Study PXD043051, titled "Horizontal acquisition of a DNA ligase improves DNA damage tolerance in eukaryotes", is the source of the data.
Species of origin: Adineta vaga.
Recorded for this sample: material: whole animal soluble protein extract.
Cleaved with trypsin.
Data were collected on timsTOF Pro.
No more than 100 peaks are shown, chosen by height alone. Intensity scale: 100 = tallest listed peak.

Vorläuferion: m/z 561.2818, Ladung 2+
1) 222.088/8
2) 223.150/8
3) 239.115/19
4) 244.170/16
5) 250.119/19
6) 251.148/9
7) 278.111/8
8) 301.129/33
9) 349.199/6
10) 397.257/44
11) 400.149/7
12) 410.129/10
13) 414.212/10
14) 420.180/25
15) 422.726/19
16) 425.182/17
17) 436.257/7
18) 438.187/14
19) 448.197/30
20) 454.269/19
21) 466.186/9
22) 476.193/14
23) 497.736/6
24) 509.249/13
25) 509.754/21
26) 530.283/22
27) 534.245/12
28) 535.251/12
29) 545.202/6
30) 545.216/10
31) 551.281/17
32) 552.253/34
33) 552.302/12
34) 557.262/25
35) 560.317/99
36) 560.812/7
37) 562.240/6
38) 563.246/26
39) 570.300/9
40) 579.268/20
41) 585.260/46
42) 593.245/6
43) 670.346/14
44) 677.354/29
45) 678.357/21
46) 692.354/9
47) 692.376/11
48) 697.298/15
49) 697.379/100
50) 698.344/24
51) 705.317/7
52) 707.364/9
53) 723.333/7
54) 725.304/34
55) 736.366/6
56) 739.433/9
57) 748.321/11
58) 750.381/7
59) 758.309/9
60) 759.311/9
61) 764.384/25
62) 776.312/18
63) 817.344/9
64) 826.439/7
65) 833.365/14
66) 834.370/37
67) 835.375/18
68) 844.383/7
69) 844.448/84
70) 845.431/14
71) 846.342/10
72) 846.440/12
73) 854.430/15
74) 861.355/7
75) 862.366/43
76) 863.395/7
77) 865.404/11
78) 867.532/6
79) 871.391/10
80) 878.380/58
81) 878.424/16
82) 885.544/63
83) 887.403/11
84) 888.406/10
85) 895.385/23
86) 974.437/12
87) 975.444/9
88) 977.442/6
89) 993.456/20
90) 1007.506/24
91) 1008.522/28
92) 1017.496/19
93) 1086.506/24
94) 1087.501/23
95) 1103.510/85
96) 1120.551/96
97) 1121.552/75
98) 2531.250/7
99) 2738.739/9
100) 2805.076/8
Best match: NYFHYHIK (prob. 0.95)
Formula: C55H72N14O12
Mass error: +3.2 ppm
Explained intensity: 31%
Bond coverage: 5 of 7
Measured neutral mass: 1120.549 Da
Residues the ladder does not order: H4-Y5, I7-K8
Peak assignments:
  697.379 y5
  844.448 y6
  1121.552 precursor
  585.260 internal-FHYH
  397.257 y3
  862.366 b6
  834.370 a6
  725.304 b5
  448.197 internal-YFH
  1007.506 y7
  422.726 y6++
  250.119 a2
  835.375 a6 isotope
  425.182 b3
  438.187 internal-HYH
  414.212 y6-NH3++
  545.216 b4-NH3
  278.111 b2
  349.199 y5++